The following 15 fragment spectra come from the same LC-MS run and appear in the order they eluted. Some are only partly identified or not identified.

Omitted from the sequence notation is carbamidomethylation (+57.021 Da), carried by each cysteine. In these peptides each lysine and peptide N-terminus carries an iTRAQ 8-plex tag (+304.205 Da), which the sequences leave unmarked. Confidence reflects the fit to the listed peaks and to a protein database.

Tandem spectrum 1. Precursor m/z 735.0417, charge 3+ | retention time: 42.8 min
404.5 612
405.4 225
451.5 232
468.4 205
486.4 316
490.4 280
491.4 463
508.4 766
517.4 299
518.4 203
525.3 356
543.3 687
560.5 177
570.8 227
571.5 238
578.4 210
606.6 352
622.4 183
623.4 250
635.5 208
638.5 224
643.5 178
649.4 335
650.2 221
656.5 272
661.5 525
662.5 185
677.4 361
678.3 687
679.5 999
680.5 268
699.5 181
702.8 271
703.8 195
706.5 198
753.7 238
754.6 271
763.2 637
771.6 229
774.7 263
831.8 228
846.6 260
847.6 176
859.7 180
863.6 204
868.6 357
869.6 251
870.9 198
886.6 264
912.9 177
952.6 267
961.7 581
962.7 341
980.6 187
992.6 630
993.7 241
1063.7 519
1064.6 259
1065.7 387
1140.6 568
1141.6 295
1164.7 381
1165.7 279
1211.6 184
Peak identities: nothing assigned
Sequences that fit: unidentified

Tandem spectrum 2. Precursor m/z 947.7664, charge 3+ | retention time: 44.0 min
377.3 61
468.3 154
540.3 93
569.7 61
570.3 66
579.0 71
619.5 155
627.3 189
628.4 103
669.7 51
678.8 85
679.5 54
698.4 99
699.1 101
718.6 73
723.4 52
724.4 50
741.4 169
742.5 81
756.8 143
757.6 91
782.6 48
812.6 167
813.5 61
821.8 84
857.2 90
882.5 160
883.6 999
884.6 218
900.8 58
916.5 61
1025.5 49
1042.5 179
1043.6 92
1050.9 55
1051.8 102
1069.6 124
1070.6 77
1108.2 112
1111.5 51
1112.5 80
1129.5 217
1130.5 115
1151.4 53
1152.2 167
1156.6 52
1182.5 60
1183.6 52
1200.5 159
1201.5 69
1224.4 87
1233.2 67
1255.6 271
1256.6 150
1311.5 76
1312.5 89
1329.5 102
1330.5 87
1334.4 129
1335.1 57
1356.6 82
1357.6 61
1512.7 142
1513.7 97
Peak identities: b10 1255.6 | y9 1129.5 | y4 627.3 | y8 1042.5 | y5 741.4 | b14-H2O²⁺ or y6 812.6 | y10 1200.5 | b1 468.3 | b10 M+1 1256.6 | b13²⁺ 756.8 | b13 1512.7 | b23²⁺ 1334.4 | b8 1069.6 | y9 M+1 1130.5 | b20²⁺ 1108.2 | y4 M+1 628.4 | y11 1329.5 | b12-H2O²⁺ 698.4 | b13 M+1 1513.7 | y3 540.3 | b15²⁺ 857.2 | y11-NH3 1312.5 | y11 M+1 1330.5 | b14²⁺ 821.8 | b11 1356.6 | y5 M+1 742.5 | y9-NH3 1112.5 | b8 M+1 1070.6 | y11-H2O 1311.5 | y10 M+1 1201.5 | b22²⁺ 1233.2 | y2 377.3 | b11 M+1 1357.6 | y10-H2O 1182.5 | y5-H2O 723.4 | b9 1156.6 | y9-H2O 1111.5 | y8-NH3 1025.5
Sequences that fit:
#1 YGSGSGQQSVTGVEASDDANSYW[Oxidation]R (moderate, 75%)
#2 something unlisted (very weak, 25%)

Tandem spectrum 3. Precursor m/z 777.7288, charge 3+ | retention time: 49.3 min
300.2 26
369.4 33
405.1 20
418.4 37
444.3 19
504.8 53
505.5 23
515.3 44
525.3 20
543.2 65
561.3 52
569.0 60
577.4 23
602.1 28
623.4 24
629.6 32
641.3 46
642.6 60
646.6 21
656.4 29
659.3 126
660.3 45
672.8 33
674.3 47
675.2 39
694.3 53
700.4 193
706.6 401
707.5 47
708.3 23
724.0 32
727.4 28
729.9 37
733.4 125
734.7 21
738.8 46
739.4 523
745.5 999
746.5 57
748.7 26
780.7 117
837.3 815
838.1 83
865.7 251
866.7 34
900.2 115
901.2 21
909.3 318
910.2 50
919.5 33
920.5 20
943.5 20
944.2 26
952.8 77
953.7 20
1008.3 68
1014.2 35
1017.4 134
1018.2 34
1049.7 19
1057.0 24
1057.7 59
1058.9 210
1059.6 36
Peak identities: parent-H3PO4³⁺ 745.5 | b9²⁺ 837.3 | b7²⁺ 706.6 | b3 or b11²⁺ 909.3 | b10²⁺ 865.7 | b14-H3PO4²⁺ 1058.9 | b13²⁺ 1017.4 | y6 659.3 | b8²⁺ 780.7 | b11-H2O²⁺ or b11-NH3²⁺ 900.2 | y6 M+1 660.3 | y5 602.1
Sequences that fit:
#1 KATVQM[Oxidation]EFLGSSET[Phospho]V (weak, 55%)
#2 KATVQM[Oxidation]EFLGSS[Phospho]ETV (very weak, 30%)
#3 KATVQM[Oxidation]EFLGS[Phospho]SETV (very weak, 10%)
The peaks do not settle the modification site.

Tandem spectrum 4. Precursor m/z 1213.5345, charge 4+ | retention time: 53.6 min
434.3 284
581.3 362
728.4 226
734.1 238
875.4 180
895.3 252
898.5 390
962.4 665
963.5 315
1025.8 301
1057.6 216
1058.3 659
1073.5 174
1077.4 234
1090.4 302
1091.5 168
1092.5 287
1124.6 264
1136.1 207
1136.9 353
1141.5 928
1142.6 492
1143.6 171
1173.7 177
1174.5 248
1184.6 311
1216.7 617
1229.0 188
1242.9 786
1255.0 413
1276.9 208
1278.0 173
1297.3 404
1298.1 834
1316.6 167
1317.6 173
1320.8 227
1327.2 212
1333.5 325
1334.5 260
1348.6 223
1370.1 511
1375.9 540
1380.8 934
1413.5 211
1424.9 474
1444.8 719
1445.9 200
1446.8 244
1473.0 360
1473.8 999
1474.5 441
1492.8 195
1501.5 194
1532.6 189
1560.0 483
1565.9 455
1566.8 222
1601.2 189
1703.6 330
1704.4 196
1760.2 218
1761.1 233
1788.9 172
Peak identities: b19²⁺ 1242.9 | y8 962.4 | b29³⁺ 1216.7 | b38³⁺ 1560.0 | b25²⁺ 1565.9 | b30³⁺ 1255.0 | y5 581.3 | b23²⁺ 1473.0 | b27²⁺ 1703.6 | y11 1333.5 | y8 M+1 963.5 | y20²⁺ 1184.6 | y9 1090.4 | y4 434.3 | y11 M+1 1334.5 | b13²⁺ 895.3 | y12 1446.8 | b10²⁺ 734.1 | b28²⁺ 1760.2 | b16²⁺ 1057.6 | b27³⁺ 1136.1 | b24²⁺ 1501.5 | y7 875.4 | b28³⁺ 1173.7 | y9-NH3 1073.5 | y11-NH3 M+1 1317.6 | b13 1788.9 | y9 M+1 1091.5 | y11-NH3 1316.6
Sequences that fit:
#1 AREGVM[Oxidation]EFLLANHPLDCPICDQGGECDLQDQSMM[Dioxidation]FGSDR (weak, 45%)
#2 AREGVM[Oxidation]EFLLANHPLDCPICDQGGECDLQDQSM[Dioxidation]MFGSDR (weak, 40%)
#3 something unlisted (very weak, 15%)
The peaks do not settle the modification site.

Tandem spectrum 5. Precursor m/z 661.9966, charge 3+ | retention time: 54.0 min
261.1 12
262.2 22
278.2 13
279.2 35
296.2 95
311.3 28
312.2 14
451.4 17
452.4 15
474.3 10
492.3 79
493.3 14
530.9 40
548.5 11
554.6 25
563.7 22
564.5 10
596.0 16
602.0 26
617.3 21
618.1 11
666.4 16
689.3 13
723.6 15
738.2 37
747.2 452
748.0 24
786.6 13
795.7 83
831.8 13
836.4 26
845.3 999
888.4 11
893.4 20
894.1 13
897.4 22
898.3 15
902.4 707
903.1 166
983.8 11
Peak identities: b13²⁺ 845.3 | b14²⁺ 902.4 | b11²⁺ 747.2 | y2 296.2 | b12²⁺ 795.7 | b11-H2O²⁺ 738.2 | y2-NH3 279.2 | b8²⁺ 617.3
Sequences that fit:
#1 FVDGLM[Oxidation]IHSGDPVNY (very strong, 99%)
Elemental formula: C82[13C]7H134N21[15N]O27S
Bonds covered: 5 of 14
Peptide ends: one end was not made by the enzyme

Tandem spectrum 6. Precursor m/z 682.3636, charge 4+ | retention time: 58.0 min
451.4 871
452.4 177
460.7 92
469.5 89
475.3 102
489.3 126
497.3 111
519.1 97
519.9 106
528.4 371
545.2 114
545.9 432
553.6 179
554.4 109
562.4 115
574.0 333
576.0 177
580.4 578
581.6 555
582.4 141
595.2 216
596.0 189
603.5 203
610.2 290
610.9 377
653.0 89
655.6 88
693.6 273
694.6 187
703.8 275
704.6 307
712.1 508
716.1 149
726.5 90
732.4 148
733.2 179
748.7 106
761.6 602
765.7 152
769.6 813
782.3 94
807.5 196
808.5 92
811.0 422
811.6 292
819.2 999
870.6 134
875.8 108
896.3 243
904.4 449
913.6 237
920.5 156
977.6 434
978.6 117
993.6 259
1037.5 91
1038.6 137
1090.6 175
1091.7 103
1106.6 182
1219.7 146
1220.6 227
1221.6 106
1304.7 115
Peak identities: y11²⁺ 819.2 | y1 451.4 | y10²⁺ 769.6 | y9²⁺ 712.1 | y13²⁺ 904.4 | b6 977.6 | b4 807.5 | y1 M+1 452.4 | b7 1090.6 | b5 920.5 | b6 M+1 978.6 | b9 1304.7 | y12²⁺ 875.8 | b7 M+1 1091.7 | b4 M+1 808.5 | b9²⁺ 653.0
Sequences that fit:
#1 NLCDLGIVDPYP[Oxidation]PLCDIK (very weak, 20%)
#2 NLCDLGIVDPYPP[Oxidation]LCDIK (very weak, 20%)
#3 NLCDLGIVDP[Oxidation]YPPLCDIK (very weak, 20%)
#4 something unlisted (weak, 40%)
The peaks do not settle the modification site.

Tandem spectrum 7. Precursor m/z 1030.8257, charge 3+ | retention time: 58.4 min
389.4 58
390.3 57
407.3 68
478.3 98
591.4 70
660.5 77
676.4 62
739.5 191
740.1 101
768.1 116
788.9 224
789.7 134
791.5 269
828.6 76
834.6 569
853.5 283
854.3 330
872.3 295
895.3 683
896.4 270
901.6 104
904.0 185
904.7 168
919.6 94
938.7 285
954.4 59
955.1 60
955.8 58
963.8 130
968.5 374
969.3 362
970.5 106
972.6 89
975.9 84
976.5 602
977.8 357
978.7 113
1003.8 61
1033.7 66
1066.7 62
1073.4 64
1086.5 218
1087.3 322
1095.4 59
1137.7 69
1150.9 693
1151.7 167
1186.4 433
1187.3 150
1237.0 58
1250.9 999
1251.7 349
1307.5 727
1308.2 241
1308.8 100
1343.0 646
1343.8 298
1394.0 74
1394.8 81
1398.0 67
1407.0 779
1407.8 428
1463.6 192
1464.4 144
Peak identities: b19²⁺ 1250.9 | b22²⁺ 1407.0 | b20²⁺ 1307.5 | b17²⁺ 1150.9 | b21²⁺ 1343.0 | b18²⁺ 1186.4 | b14-H2O²⁺ 968.5 | b14²⁺ 977.8 | y22³⁺ 854.3 | b12²⁺ 853.5 | y7 791.5 | b11²⁺ 788.9 | b16²⁺ 1086.5 | b23²⁺ 1463.6 | b10²⁺ 739.5 | b13²⁺ 904.0 | y4 478.3 | y8 919.6 | b23³⁺ 975.9 | b3 660.5 | y5 591.4 | y10 1137.7 | y3 407.3 | b6 1033.7 | y9 1066.7
Sequences that fit:
#1 PEEVHHGEEEVETFAFQAEIAQLM[Oxidation] (very strong, 99%)
Elemental formula: C129[13C]7H204N33[15N]O46S
Bonds covered: 17 of 23
Peptide ends: one end was not made by the enzyme

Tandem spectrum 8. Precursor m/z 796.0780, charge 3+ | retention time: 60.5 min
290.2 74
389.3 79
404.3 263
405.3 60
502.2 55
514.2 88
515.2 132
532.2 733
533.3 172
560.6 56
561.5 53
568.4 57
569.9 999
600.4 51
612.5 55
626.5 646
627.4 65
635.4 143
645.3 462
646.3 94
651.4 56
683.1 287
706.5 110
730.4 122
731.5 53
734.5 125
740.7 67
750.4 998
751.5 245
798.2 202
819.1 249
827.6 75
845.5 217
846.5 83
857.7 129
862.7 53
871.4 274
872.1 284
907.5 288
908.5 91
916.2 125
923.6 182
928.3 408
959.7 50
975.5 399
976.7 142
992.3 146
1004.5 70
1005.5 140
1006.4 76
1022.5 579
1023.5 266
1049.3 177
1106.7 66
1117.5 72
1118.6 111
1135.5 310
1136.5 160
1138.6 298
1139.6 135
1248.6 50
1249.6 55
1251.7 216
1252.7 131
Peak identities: b7²⁺ 569.9 | y4 532.2 | b8²⁺ 626.5 | y8 1022.5 | y5 645.3 | b13²⁺ 928.3 | b6 975.5 | y9 1135.5 | b7 1138.6 | y7 907.5 | b9²⁺ 683.1 | b12²⁺ 871.4 | y8 M+1 1023.5 | y3 404.3 | b8 1251.7 | b11²⁺ 798.2 | b15²⁺ 1049.3 | y4 M+1 533.3 | y9 M+1 1136.5 | b14²⁺ 992.3 | b3 635.4 | b6 M+1 976.7 | b7 M+1 1139.6 | y4-NH3 515.2 | b8 M+1 1252.7 | b4 734.5 | y11²⁺ or a4 706.5 | y5 M+1 646.3 | y7 M+1 908.5 | y4-H2O 514.2 | y2 290.2 | y9-H2O 1117.5 | y8-H2O 1004.5 | b16²⁺ 1106.7 | y3 M+1 405.3 | y9²⁺ 568.4 | b12-H2O²⁺ 862.7 | y10 1248.6
Sequences that fit:
#1 TTQVP[Oxidation]QYILDDFIQNDR (weak, 50%)
#2 something unlisted (weak, 50%)

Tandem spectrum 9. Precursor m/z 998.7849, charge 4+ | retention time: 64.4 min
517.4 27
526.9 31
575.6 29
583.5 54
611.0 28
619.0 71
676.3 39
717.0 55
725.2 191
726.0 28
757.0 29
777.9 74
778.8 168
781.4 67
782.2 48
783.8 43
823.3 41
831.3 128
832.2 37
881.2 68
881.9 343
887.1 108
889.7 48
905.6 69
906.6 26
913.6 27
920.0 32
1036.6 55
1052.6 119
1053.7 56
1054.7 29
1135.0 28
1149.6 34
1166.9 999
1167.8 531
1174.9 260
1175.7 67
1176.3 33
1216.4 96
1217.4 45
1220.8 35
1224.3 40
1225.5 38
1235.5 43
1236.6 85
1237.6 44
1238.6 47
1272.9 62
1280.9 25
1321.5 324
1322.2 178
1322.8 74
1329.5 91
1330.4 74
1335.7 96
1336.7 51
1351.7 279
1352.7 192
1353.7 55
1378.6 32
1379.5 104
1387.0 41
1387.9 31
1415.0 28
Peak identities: y17²⁺ 1174.9 | b9 1335.7 | y20²⁺ 1329.5 | b6 1036.6 | b9 M+1 1336.7 | b5 889.7 | y18²⁺ 1224.3 | b8 1220.8 | b7 1149.6 | b2 517.4 | y19²⁺ 1280.9
Sequences that fit:
#1 LVDQEFLADPLVPPQLTIKDFYM[Dioxidation]TDSISR (very weak, 35%)
#2 something unlisted (moderate, 65%)

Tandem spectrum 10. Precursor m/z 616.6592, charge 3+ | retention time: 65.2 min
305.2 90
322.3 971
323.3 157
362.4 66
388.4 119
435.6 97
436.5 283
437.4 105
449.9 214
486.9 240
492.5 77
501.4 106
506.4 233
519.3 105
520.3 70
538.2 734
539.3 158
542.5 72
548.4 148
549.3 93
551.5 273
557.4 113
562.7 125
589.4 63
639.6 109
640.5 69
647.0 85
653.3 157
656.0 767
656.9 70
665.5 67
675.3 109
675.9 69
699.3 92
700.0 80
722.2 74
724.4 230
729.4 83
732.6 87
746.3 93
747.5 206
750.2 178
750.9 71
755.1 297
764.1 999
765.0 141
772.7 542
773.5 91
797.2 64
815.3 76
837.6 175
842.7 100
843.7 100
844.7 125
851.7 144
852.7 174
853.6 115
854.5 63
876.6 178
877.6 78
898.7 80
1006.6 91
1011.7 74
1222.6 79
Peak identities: b11²⁺ 764.1 | y2 322.3 | b9²⁺ 656.0 | y4 538.2 | b11-H2O²⁺ 755.1 | y9²⁺ 551.5 | b6²⁺ 506.4 | y6 724.4 | b4 747.5 | b12²⁺ 837.6 | y4 M+1 539.3 | y5 653.3 | b2-H2O 501.4 | b2 519.3 | b10²⁺ 699.3 | y2-NH3 305.2 | b9-H2O²⁺ 647.0 | b5 898.7 | y12²⁺ 722.2 | b6 1011.7 | y9-H2O²⁺ 542.5 | y11²⁺ 665.5 | b8-H2O²⁺ 589.4
Sequences that fit:
#1 TIVEELLADSEFR, carrying a sodium ion in place of a proton (+21.982 Da) at an undetermined site (strong, 90%)

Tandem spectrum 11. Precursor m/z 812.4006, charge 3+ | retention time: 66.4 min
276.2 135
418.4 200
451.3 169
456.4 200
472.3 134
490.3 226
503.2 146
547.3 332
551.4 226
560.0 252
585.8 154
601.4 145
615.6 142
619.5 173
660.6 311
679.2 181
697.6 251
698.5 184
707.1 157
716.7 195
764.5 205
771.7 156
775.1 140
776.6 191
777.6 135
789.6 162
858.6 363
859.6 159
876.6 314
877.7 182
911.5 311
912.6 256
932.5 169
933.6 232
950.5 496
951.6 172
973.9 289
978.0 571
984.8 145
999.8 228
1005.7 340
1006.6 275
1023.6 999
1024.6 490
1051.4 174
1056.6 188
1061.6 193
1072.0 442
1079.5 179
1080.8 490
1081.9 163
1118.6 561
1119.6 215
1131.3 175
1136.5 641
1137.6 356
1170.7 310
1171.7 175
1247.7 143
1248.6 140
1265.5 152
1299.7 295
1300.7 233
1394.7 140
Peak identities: b6 1023.6 | y10 1136.5 | y8 950.5 | b16²⁺ 1080.8 | b6 M+1 1024.6 | b5-H2O 858.6 | y10 M+1 1137.6 | b6-H2O 1005.7 | b2 547.3 | b5 876.6 | b3 660.6 | b7 1170.7 | b8 1299.7 | b6-H2O M+1 1006.6 | y10-H2O²⁺ 560.0 | b8 M+1 1300.7 | y4 490.3 | b1 418.4 | y9-H2O 1061.6 | b5 M+1 877.7 | b9²⁺ 679.2 | y9 1079.5 | b17²⁺ 1131.3 | b7 M+1 1171.7 | y5 619.5 | y8 M+1 951.6 | y8-H2O 932.5 | b4 789.6 | b5-H2O M+1 859.6 | y12²⁺ 707.1 | y11 1265.5 | y5-H2O 601.4 | y12-H2O 1394.7 | y2 276.2 | y4-H2O 472.3
Sequences that fit:
#1 IEIESFFEGED[Dehydrated]FSETLTR (very weak, 30%)
#2 IEIESFFEGEDFS[Dehydrated]ETLTR (very weak, 20%)
#3 IEIESFFEGEDFSE[Dehydrated]TLTR (very weak, 15%)
#4 IEIESFFEGEDFSET[Dehydrated]LTR (very weak, 15%)
#5 something unlisted (very weak, 20%)
The peaks do not settle the modification site.

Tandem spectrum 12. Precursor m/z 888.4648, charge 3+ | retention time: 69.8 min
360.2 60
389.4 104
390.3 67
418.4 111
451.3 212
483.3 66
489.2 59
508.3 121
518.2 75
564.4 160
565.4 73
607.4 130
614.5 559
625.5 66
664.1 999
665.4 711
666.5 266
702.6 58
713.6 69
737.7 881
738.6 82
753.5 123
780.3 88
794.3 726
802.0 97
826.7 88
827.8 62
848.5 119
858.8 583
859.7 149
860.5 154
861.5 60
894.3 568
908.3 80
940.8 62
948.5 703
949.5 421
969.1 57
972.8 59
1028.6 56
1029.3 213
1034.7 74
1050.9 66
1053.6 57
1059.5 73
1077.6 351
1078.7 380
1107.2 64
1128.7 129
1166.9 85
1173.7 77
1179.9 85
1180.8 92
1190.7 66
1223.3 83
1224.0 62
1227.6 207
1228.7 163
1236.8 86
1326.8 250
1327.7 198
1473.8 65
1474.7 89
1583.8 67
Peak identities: b9²⁺ 664.1 | b10²⁺ 737.7 | b11²⁺ 794.3 | y5 665.4 | y8 948.5 | b12²⁺ 858.8 | b13²⁺ 894.3 | b8²⁺ 614.5 | y8 M+1 949.5 | y9 1077.6 | y5 M+1 666.5 | b9 1326.8 | b8 1227.6 | b9 M+1 1327.7 | b8 M+1 1228.7 | y7-NH3 860.5 | b7 1128.7 | b4 753.5 | y3 389.4 | y6 780.3 | b18-H2O²⁺ 1179.9 | y10-NH3 1173.7 | y9-H2O 1059.5 | y10 1190.7 | b10 1473.8 | y7-NH3 M+1 861.5
Sequences that fit:
#1 TAEFVP[Oxidation]YVVFIEAPDFETLR (moderate, 70%)
#2 something unlisted (very weak, 30%)

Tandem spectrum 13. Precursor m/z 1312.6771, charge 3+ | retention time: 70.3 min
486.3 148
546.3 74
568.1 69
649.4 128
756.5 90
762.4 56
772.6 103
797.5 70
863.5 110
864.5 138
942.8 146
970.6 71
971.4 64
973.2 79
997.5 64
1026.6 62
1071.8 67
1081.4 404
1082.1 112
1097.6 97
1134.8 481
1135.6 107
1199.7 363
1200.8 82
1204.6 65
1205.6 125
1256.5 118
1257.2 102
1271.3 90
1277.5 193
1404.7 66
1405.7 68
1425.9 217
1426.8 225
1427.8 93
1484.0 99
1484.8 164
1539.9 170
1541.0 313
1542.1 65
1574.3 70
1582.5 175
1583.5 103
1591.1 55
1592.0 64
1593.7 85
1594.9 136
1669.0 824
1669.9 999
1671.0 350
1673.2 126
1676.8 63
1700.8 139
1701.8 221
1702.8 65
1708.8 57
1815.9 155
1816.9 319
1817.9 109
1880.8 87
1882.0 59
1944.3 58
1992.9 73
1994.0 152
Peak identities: nothing assigned
Sequences that fit: unidentified

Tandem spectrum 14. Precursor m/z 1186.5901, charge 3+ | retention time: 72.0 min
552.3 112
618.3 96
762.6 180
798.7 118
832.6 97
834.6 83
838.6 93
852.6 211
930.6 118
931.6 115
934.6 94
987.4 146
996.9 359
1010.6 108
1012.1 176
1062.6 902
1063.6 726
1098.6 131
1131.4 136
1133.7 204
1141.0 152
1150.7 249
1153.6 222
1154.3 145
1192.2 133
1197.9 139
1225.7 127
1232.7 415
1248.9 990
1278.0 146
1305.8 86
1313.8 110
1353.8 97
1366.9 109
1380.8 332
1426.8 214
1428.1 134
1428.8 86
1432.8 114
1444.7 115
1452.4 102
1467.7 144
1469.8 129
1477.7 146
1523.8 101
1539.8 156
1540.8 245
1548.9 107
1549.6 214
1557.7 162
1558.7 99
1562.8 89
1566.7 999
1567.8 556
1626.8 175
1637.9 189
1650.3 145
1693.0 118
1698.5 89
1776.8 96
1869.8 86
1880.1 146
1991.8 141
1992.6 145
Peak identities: b12 1566.7 | b20²⁺ 1248.9 | y9 1062.6 | b12 M+1 1567.8 | y11 1232.7 | y17²⁺ 996.9 | y7 852.6 | b5 762.6 | y13 1539.8 | b11 1467.7 | b19²⁺ 1192.2 | b12-H2O 1548.9 | b22²⁺ 1353.8 | y5 618.3 | b14 1776.8 | b7 934.6
Sequences that fit:
#1 QNSGATAEADW[Dioxidation]VPLELCFGIPLFSSELNR (very weak, 35%)
#2 something unlisted (moderate, 65%)

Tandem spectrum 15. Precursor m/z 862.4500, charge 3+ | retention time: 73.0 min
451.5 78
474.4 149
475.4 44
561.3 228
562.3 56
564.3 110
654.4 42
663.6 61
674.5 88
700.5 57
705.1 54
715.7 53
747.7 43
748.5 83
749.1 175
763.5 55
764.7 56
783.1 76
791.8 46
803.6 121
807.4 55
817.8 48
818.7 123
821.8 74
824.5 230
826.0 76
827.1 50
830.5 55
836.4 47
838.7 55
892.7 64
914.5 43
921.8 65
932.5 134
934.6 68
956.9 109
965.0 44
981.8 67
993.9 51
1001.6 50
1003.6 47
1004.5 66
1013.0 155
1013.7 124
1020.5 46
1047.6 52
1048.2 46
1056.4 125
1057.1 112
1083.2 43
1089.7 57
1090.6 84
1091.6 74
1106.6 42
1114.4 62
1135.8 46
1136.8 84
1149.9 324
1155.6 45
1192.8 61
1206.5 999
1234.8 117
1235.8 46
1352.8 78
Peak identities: nothing assigned
Sequences that fit: no peptide assigned

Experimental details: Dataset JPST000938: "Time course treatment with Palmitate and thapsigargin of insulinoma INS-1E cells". Species: Rattus rattus. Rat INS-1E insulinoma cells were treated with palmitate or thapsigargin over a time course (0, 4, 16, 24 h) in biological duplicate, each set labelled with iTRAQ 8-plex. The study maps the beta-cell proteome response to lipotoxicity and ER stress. Recorded for this sample: material: INS-1E insulinoma cells; strain: INS-1E. Protein cleavage by trypsin. Fragmentation was carried out by CID, with LTQ Orbitrap Velos as the instrument. Expect fragment mass errors of up to 0.5 m/z.